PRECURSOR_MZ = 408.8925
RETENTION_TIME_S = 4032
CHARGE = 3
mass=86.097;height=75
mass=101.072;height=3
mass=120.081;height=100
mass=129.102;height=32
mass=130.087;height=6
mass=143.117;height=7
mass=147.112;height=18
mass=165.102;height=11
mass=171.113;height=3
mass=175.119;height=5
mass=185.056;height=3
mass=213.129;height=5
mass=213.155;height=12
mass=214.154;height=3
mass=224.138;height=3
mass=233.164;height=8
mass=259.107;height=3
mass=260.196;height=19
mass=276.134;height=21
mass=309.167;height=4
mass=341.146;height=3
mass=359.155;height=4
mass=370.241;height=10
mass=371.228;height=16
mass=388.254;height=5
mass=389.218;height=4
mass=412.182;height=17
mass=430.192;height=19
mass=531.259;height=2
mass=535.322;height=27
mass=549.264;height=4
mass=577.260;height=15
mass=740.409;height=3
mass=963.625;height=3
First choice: DDKAFLFQLK (99%)
Mods: none; Molecular formula: C58H89N13O16; Monoisotopic mass: 1223.6550 Da; Error: +0.5 ppm; Explained intensity: 84%; Cleavages seen: 7 of 9; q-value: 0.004; Measured neutral mass: 1223.656 Da
Ions assigned:
86.097: immonium L/I
101.072: immonium Q
120.081: immonium F
129.102: y1-H2O
130.087: y1-NH3
147.112: y1
260.196: y2
276.134: internal-FQ
341.146: b3-H2O
359.155: b3
370.241: y3-H2O
371.228: y3-NH3
388.254: y3
389.218: internal-LFQ
412.182: b4-H2O
430.192: b4
535.322: y4
549.264: a5
577.260: b5

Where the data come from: Sample origin: Dreissena polymorpha. Cleavage enzyme: trypsin. Spectrometer: Q Exactive.